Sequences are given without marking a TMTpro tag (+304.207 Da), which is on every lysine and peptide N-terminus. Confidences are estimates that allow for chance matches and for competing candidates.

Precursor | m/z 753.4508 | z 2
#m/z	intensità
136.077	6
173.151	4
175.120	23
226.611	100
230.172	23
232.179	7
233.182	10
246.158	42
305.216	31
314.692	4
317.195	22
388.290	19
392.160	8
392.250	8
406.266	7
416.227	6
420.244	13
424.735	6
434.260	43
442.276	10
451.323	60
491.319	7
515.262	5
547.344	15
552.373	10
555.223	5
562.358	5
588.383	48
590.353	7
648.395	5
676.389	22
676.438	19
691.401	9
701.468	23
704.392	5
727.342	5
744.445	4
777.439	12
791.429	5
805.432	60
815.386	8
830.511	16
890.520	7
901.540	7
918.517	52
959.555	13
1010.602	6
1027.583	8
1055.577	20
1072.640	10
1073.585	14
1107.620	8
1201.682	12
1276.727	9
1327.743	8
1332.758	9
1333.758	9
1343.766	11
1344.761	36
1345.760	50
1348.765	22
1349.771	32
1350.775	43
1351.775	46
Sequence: EIEELHK (high, 99%)
Modifications: only the fixed ones | Molecular formula: C55[13C]14H114N12[15N]4O20 | Error: +8.2 ppm | Explained intensity: 39% | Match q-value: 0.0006 | Species: Mus musculus | Order taken from the database: none
Explained peaks: y1 at 451.32 | y2 at 588.38 | y3 at 701.47 | y4 at 830.51 | y5 at 959.56 | y6 at 1072.64 | b1 at 434.26 | b2 at 547.34 | b3 at 676.39 | b4 at 805.43 | b5 at 918.52 | b6 at 1055.58 | a1 at 406.27 | a3 at 648.40 | a4 at 777.44 | a5 at 890.52 | a6 at 1027.58 | precursor-H2O++ at 744.45 | tag ion at 305.22

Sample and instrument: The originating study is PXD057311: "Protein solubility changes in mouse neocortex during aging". The sample originates from Mus musculus. Conditions of this sample: run type: fraction series; material: neocortex; fraction: basic pH fraction 54. Digestion protease: trypsin. Recorded with HCD fragmentation (instrument: Orbitrap Exploris 480).